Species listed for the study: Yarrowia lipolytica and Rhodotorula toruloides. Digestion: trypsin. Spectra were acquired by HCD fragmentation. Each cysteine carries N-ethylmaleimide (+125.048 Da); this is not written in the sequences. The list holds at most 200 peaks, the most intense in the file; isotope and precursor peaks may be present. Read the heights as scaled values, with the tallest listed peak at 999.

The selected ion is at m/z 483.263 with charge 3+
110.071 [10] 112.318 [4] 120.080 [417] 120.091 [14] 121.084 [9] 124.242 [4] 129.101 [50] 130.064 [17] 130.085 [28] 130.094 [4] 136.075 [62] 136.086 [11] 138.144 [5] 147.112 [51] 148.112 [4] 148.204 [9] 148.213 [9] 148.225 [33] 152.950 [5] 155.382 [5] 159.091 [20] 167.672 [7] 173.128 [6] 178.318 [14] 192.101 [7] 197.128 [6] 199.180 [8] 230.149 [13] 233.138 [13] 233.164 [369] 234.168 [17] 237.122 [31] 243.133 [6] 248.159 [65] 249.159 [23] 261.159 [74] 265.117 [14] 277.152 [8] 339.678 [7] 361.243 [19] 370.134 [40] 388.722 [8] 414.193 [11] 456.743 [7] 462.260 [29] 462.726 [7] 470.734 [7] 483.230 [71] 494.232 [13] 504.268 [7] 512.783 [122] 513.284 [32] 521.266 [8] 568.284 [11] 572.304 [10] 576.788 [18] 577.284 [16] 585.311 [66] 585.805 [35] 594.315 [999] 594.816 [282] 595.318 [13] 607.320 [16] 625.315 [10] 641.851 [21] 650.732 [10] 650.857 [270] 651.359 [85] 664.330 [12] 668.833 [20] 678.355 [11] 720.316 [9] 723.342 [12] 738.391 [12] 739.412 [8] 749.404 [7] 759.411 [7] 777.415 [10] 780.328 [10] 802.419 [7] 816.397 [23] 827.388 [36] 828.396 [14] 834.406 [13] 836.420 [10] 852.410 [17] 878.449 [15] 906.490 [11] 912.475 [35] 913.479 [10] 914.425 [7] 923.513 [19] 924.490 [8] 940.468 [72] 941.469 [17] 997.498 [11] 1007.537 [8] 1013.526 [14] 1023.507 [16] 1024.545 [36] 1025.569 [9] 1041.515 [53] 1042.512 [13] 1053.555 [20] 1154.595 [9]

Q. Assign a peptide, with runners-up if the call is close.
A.
1. FLYTFRMQLTK	very strong, 99%

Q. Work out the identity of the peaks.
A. 147.112 y1, 248.159 y2, 361.243 y3, 388.722 y6++, 923.513 y7, 462.260 y7++, 512.783 y8++, 594.315 y9++, 650.857 y10++, 261.159 b2, 129.101 y1-H2O, 130.085 y1-NH3, 230.149 y2-H2O, 759.411 y6-NH3, 906.490 y7-NH3, 1007.537 y8-NH3, 504.268 y8-NH3++, 585.311 y9-H2O++, 585.805 y9-NH3++, 641.851 y10-H2O++, 233.164 a2, 237.122 internal-YT-CO, 249.159 internal-LY-CO, 265.117 internal-YT, 277.152 internal-LY, 568.284 internal-YTFR, 120.080 F immonium, 136.075 Y immonium, 121.084 F immonium isotope, 234.168 a2 isotope, 513.284 y8++ isotope, 594.816 y9++ isotope, 595.318 y9++ 2nd isotope, 651.359 y10++ isotope

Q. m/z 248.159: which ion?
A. m/z 248.159 is labelled y2, which refers to the last 2 residues (TK), charge 1+.